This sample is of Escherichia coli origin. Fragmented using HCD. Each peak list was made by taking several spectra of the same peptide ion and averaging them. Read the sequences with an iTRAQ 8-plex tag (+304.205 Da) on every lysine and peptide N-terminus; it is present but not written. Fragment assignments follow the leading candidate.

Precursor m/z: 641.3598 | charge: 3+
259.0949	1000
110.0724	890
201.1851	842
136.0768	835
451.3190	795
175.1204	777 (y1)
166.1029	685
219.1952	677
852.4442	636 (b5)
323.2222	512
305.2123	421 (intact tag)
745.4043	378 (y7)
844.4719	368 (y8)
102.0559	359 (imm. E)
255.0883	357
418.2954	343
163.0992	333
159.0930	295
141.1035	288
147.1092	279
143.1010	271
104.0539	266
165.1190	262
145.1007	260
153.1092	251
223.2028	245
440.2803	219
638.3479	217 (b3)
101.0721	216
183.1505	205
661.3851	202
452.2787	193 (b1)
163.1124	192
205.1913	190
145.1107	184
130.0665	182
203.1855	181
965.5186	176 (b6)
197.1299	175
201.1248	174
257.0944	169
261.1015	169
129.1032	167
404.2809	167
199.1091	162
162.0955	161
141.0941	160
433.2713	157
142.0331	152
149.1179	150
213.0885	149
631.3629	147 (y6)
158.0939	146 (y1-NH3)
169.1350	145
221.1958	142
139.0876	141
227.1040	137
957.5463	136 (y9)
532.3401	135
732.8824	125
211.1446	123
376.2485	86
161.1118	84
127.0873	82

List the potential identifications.
* FGEVDILVNNAGITR | 99%